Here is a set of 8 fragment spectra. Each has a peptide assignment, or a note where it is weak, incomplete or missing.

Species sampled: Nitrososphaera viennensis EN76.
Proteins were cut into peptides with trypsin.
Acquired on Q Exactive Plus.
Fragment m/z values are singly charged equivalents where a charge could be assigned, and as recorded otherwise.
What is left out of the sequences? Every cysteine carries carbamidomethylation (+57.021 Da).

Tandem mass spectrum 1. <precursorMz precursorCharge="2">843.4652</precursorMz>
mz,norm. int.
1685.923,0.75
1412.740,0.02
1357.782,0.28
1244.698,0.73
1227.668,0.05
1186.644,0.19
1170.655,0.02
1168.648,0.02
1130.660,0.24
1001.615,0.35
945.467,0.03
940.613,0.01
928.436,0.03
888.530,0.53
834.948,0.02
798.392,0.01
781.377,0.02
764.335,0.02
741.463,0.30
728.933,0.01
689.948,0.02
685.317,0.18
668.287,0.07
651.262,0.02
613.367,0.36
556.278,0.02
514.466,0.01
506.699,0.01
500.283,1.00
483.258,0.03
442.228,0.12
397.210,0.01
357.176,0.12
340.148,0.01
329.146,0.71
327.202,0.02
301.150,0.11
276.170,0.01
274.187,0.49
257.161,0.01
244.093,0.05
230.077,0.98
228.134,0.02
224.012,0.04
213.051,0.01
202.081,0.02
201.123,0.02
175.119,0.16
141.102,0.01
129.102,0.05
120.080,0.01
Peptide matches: {"DNVLNELFKIPEVR": "99%"}
Fragment matches: 175.119: y1, 274.187: y2, 500.283: y4, 613.367: y5, 741.463: y6, 888.530: y7, 1001.615: y8, 1130.660: y9, 1244.698: y10, 1357.782: y11, 728.933: y12^2, 230.077: b2, 329.146: b3, 442.228: b4, 556.278: b5, 685.317: b6, 798.392: b7, 945.467: b8, 1186.644: b10, 1412.740: b12, 257.161: y2-17, 483.258: y4-17, 1227.668: y10-17, 213.051: b2-17, 668.287: b6-17, 781.377: b7-17, 928.436: b8-17, 202.081: a2, 301.150: a3, 834.948: precursor-17^2, 1685.923: precursor, 228.134: int(LN), 244.093: int(NE), 276.170: int(FK), 327.202: int(NVL), 357.176: int(LNE), 120.080: imm F

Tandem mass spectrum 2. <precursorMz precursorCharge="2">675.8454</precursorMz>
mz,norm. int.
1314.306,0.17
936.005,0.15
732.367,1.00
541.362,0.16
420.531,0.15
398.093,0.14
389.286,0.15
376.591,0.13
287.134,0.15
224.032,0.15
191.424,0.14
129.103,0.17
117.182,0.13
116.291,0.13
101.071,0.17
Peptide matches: {"SAQFGKPEVMTR": "60%"}
Fragment matches: 732.367: y6, 287.134: b3, 101.071: imm Q

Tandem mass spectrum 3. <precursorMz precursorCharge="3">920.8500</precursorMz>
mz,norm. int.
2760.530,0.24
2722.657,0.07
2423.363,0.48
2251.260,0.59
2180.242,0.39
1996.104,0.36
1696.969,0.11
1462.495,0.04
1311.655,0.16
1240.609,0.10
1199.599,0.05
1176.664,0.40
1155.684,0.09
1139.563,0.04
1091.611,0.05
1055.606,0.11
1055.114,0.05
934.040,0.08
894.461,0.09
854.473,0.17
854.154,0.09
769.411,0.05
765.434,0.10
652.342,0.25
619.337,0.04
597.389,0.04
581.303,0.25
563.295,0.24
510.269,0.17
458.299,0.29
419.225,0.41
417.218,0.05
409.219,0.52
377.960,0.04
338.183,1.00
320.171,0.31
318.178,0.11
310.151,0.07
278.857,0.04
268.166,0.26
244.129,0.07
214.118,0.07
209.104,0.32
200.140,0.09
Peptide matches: {"SLHATAALEGLGASVINPLRVASITGNK": "90%"}
Fragment matches: 318.178: y3, 419.225: y4, 619.337: y6, 1155.684: y11, 1696.969: y17, 934.040: y19^2, 1996.104: y20, 1055.114: y21^2, 2180.242: y22, 2251.260: y23, 1176.664: y24^2, 2423.363: y25, 338.183: b3, 409.219: b4, 510.269: b5, 581.303: b6, 652.342: b7, 765.434: b8, 894.461: b9, 244.129: y2-17, 320.171: b3-18, 563.295: b6-18, 2760.530: precursor, 209.104: int(HA), 310.151: int(HAT)

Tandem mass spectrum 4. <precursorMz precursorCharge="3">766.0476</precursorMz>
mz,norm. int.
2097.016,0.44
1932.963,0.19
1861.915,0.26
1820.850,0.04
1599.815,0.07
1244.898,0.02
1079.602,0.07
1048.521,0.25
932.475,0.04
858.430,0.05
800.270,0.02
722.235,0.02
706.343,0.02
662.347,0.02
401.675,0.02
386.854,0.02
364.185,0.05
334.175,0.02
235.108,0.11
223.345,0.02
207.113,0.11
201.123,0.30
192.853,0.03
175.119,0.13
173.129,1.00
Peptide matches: {"TVYAFDYIEDYDRLILMR": "90%"}
Fragment matches: 175.119: y1, 1079.602: y8, 662.347: y10^2, 1599.815: y12, 1861.915: y14, 1932.963: y15, 1048.521: y16^2, 201.123: b2, 364.185: b3, 173.129: a2, 207.113: int(YA-28), 235.108: int(YA), 334.175: int(VYA)

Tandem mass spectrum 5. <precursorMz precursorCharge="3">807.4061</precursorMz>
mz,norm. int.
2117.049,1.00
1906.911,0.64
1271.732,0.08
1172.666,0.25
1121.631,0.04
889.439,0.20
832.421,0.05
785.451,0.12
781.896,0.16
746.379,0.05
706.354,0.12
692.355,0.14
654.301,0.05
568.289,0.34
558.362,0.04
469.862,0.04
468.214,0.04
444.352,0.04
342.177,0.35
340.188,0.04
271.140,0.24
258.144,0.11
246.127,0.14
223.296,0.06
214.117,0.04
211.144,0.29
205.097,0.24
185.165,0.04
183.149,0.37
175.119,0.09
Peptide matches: {"FGVPLENTAAIGDTRADICMIR": "99%"}
Fragment matches: 175.119: y1, 692.355: y5, 568.289: y9^2, 654.301: y11^2, 746.379: y13^2, 781.896: y14^2, 832.421: y15^2, 889.439: y16^2, 1906.911: y17, 2117.049: y19, 706.354: y19^3, 205.097: b2, 183.149: int(PL-28), 211.144: int(PL), 340.188: int(PLE)

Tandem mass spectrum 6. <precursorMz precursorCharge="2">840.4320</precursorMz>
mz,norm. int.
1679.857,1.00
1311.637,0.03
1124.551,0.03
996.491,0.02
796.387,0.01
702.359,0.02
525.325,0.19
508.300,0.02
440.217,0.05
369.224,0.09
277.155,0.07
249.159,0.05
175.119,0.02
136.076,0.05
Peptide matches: {"IYYVQEMIDRPPR": "99%"}
Fragment matches: 175.119: y1, 369.224: y3, 525.325: y4, 702.359: y11^2, 277.155: b2, 440.217: b3, 796.387: b6, 1311.637: b10, 508.300: y4-17, 996.491: y8-17, 1124.551: y9-17, 249.159: a2, 1679.857: precursor, 136.076: imm Y

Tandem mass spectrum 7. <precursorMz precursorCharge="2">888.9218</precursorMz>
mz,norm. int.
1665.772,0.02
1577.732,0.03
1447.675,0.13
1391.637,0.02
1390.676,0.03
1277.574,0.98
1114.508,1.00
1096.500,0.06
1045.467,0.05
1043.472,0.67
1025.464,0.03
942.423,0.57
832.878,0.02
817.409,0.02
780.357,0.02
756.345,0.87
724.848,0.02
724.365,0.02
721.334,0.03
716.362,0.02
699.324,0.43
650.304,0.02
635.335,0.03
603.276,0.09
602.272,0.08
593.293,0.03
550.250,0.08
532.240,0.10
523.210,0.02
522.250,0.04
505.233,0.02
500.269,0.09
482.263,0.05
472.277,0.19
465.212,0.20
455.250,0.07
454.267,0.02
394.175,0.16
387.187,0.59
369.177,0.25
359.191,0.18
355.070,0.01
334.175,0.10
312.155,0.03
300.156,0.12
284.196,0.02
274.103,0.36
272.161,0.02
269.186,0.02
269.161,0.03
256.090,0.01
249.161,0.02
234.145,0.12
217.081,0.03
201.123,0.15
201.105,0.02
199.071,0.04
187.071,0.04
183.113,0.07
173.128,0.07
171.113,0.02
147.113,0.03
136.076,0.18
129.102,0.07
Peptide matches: {"ISEGLYATWGPHACSK": "99%"}
Fragment matches: 147.113: y1, 234.145: y2, 394.175: y3, 465.212: y4, 602.272: y5, 699.324: y6, 756.345: y7, 942.423: y8, 1043.472: y9, 1114.508: y10, 1277.574: y11, 1447.675: y13, 201.123: b2, 387.187: b4, 500.269: b5, 129.102: y1-18, 1025.464: y9-18, 1096.500: y10-18, 780.357: y14-17^2, 183.113: b2-18, 312.155: b3-18, 369.177: b4-18, 482.263: b5-18, 716.362: b7-18, 817.409: b8-18, 173.128: a2, 359.191: a4, 472.277: a5, 171.113: int(GL), 187.071: int(EG), 199.071: int(SE-18), 217.081: int(SE), 256.090: int(SEG-18), 274.103: int(SEG), 300.156: int(EGL), 334.175: int(GLY), 136.076: imm Y

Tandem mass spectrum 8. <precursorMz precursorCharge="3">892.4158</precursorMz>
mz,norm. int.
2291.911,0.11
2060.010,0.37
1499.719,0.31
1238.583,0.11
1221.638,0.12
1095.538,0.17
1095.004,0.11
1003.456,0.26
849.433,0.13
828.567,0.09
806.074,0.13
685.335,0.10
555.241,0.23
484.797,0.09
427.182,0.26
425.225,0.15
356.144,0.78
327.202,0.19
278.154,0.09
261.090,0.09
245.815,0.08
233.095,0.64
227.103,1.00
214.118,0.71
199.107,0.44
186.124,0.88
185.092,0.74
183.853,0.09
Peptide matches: {"EMPEEAQYVVNFAYRYPYFMK": "90%"}
Fragment matches: 278.154: y2, 425.225: y3, 685.335: y5, 1238.583: y9, 1499.719: y11, 849.433: y13^2, 2060.010: y16, 261.090: b2, 233.095: a2, 356.144: int(PEE), 427.182: int(PEEA), 555.241: int(PEEAQ)